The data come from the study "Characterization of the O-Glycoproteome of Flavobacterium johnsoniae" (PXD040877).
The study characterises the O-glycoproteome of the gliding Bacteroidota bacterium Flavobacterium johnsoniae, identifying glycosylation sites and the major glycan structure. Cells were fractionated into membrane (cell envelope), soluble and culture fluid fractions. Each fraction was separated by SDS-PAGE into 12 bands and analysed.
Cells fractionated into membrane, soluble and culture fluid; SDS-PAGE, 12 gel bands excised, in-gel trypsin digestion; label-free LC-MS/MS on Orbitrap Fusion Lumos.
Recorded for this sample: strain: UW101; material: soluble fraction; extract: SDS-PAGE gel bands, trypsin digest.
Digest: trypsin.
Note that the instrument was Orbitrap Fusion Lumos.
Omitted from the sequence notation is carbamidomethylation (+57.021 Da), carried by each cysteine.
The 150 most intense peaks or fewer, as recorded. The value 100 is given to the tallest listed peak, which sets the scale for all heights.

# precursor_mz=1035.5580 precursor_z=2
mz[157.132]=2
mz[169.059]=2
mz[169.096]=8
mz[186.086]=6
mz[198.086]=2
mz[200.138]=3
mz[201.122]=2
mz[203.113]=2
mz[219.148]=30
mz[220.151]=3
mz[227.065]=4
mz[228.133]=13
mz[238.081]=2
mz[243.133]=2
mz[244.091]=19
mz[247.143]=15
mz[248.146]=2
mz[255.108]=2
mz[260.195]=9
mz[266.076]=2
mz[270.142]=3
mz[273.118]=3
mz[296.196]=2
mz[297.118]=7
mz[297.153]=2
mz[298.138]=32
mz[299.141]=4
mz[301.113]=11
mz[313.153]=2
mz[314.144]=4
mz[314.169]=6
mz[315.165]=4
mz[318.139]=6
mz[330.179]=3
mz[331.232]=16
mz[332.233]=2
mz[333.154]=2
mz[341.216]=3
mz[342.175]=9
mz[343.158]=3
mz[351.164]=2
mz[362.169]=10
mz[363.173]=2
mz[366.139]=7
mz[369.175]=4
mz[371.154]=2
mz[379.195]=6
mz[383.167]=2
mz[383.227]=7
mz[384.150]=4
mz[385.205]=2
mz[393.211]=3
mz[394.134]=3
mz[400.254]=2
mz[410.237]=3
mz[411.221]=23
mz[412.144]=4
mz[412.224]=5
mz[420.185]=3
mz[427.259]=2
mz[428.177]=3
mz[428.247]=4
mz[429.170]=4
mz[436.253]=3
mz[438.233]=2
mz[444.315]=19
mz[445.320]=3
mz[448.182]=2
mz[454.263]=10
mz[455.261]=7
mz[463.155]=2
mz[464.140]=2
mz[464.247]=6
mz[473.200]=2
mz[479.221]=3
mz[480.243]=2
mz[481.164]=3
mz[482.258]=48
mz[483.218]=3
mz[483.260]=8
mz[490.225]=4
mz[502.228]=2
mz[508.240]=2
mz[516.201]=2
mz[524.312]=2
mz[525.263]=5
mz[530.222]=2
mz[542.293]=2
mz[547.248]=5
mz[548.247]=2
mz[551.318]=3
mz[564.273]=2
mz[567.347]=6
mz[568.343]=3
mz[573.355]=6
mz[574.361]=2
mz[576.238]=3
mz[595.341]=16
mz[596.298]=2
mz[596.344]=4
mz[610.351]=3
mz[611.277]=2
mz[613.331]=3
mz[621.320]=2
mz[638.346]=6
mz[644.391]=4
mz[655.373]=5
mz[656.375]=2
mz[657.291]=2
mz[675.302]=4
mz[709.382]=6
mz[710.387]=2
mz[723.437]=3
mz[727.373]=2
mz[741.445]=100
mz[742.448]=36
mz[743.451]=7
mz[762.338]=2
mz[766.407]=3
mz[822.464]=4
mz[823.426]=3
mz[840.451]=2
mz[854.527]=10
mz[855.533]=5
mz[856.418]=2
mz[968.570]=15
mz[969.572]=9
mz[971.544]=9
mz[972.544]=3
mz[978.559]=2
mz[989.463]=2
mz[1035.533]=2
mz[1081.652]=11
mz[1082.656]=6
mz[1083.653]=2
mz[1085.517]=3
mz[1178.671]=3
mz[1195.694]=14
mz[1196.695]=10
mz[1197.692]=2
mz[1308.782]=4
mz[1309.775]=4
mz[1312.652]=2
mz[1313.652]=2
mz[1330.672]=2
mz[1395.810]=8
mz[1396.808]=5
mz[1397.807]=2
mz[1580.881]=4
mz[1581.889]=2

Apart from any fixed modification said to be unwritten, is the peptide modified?
None to report.

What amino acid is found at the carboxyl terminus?
Residue: lysine (K).

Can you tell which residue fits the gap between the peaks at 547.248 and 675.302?
Here the gap is 128.054, a match for glutamine (Q) with its residue mass of 128.059.

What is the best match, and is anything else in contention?
#1 FVDQGQSLNLNIPAELAIK, probability 0.99

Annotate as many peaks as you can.
y(2) = 260.195, y(3) = 331.232, y(4) = 444.315, y(5) = 573.355, y(6) = 644.391, y(7) = 741.445, y(8) = 854.527, y(9) = 968.570, y(10) = 1081.652, y(11) = 1195.694, y(12) = 1308.782, y(13) = 1395.810, y(15) = 1580.881, b(2) = 247.143, b(3) = 362.169, b(4) = 490.225, b(5) = 547.248, b(6) = 675.302, b(7) = 762.338, b(9) = 989.463, y(7)-H2O = 723.437, y(11)-NH3 = 1178.671, b(4)-NH3 = 473.200, b(5)-NH3 = 530.222, b(6)-H2O = 657.291, b(10)-NH3 = 1085.517, b(12)-NH3 = 1312.652, a(2) = 219.148, internal-PA = 169.096, internal-QG = 186.086, internal-LN-CO = 200.138, internal-SL = 201.122, internal-LN = 228.133, internal-EL = 243.133, internal-DQ = 244.091, internal-GQS-H2O = 255.108, internal-GQS = 273.118, internal-SLN-H2O = 297.153, internal-PAE = 298.138, internal-DQG = 301.113, internal-QGQ = 314.144, internal-AEL = 314.169, internal-SLN = 315.165, internal-LNL = 341.216, internal-NLN = 342.175, internal-VDQ = 343.158, internal-AELA = 385.205, internal-IPAE = 411.221, internal-SLNL = 428.247, internal-DQGQ = 429.170, internal-LNLN = 455.261, internal-PAELA = 482.258, internal-PAELAI = 595.341, a(2) iso1 = 220.151, b(2) iso1 = 248.146, internal-PAE iso1 = 299.141, y(3) iso1 = 332.233, b(3) iso1 = 363.173, internal-IPAE iso1 = 412.224, y(4) iso1 = 445.320, internal-PAELA iso1 = 483.260, b(5) iso1 = 548.247, y(5) iso1 = 574.361, internal-PAELAI iso1 = 596.344, y(7) iso1 = 742.448, y(7) iso2 = 743.451, y(8) iso1 = 855.533, y(9) iso1 = 969.572, y(10) iso1 = 1082.656, y(10) iso2 = 1083.653, y(11) iso1 = 1196.695, y(11) iso2 = 1197.692, y(12) iso1 = 1309.775, b(12)-NH3 iso1 = 1313.652, y(13) iso1 = 1396.808, y(13) iso2 = 1397.807, y(15) iso1 = 1581.889

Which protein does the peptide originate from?
Ribonucleoside-diphosphate reductase, alpha chain (Fjoh_4065, A5FCJ4), residues 506 to 524.

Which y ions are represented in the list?
y2, y3, y4, y5, y6, y7, y8, y9, y10, y11, y12, y13 and y15.

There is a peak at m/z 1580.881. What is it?
mz=1580.881; ion=y(15); description=the last 15 residues (GQSLNLNIPAELAIK), charge 1+